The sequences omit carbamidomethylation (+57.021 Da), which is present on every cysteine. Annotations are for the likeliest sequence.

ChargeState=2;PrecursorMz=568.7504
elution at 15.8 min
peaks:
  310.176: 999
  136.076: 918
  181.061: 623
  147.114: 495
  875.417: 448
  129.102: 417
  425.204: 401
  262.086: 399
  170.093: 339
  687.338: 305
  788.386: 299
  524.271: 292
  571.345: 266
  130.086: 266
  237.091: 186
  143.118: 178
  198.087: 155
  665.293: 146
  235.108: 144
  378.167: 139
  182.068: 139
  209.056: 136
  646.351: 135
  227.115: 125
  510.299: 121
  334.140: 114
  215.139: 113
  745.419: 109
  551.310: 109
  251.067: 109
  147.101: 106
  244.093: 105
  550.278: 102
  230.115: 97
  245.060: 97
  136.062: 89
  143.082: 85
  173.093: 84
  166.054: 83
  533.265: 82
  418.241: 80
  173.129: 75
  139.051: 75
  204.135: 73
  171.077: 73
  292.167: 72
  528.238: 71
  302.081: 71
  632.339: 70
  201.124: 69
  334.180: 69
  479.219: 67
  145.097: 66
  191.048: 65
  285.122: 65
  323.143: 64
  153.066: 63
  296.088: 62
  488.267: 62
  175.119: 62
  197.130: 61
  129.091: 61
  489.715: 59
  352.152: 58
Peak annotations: {"147.114": "y1", "310.176": "y2", "425.204": "y3", "524.271": "y4", "687.338": "y5", "788.386": "y6", "875.417": "y7", "262.086": "b2", "129.102": "y1-H2O", "130.086": "y1-NH3", "292.167": "y2-H2O", "198.087": "b2-CH4SO", "245.060": "b2-NH3", "285.122": "b3-CH4SO", "334.140": "internal STY-H2O", "352.152": "internal STY", "378.167": "internal YVD", "479.219": "internal TYVD", "136.076": "Imm-Y"}
Matches:
1. NM[Oxidation]STYVDYK | confident
Modifications: oxidation on M2
Calculated monoisotopic mass: 1135.4856 Da
Precursor error: +0.6 ppm
Explained intensity: 54%
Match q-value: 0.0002
Measured neutral mass: 1135.486 Da
Stretches of unproven order: N1-M2
Probable second peptide in the scan: AGDM[Oxidation]VIDGSVR (2+), giving y1 175.119, b3 244.093, y4 418.241, y6 646.351, y7 745.419

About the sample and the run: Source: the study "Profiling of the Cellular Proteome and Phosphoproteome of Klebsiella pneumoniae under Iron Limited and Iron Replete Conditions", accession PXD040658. Sample source (organism): Escherichia coli. Conditions of this sample: strain: ATCC 700721; material: cells; treatment: iron replete (10 µM FeSO4); medium: M9 minimal medium; extract: phosphopeptide enrichment (TiO2). For digestion, trypsin was used. For these measurements the instrument was Orbitrap Exploris 240 and fragmentation was done by HCD.